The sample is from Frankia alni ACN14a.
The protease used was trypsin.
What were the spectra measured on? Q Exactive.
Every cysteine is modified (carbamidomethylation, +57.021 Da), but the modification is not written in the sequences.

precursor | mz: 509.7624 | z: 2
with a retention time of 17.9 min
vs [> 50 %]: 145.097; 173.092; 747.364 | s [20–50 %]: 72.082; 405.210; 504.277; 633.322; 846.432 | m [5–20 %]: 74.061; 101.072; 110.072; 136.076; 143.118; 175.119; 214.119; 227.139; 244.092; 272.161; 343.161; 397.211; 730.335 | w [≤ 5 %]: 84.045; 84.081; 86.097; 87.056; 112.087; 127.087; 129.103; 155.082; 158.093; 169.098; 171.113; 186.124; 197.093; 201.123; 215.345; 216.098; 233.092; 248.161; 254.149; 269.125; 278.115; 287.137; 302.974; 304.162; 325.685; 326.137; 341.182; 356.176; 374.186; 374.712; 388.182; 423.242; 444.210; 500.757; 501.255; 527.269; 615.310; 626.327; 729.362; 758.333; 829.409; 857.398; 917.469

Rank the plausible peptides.
- TAVNEVTER, probability 0.99

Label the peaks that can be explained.
173.092 [b_2], 747.364 [y_6], 145.097 [a_2], 72.082 [immonium V], 846.432 [y_7], 504.277 [y_4], 633.322 [y_5], 405.210 [y_3], 175.119 [y_1], 214.119 [int. VN], 74.061 [a_1], 143.118 [int. AV-CO], 272.161 [b_3], 343.161 [int. VNE], 730.335 [y_6-NH3], 244.092 [int. NE], 829.409 [y_7-NH3], 615.310 [y_5-H2O], 304.162 [y_2], 171.113 [int. AV], 388.182 [y_3-NH3], 917.469 [y_8], 84.045 [immonium E-H2O], 216.098 [int. NE-CO], 254.149 [b_3-H2O], 112.087 [immonium R-NH3], 186.124 [int. VN-CO], 374.186 [y_6(2+)], 158.093 [y_1-NH3], 287.137 [y_2-NH3], 87.056 [immonium N], 501.255 [p-H2O(2+) M+1], 155.082 [b_2-H2O], 500.757 [p-H2O(2+)], 201.123 [int. VT], 444.210 [int. NEVT]

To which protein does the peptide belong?
FAD-dependent dehydrogenase putative signal peptide (FRAAL4295, Q0RHT6), residues 256 to 264.

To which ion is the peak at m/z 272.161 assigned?
m/z 272.161 is assigned as b_3, that is, the first 3 residues (TAV), charge 1+.

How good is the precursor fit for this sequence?
The computed m/z is 509.7618; the error is therefore +1.1 ppm.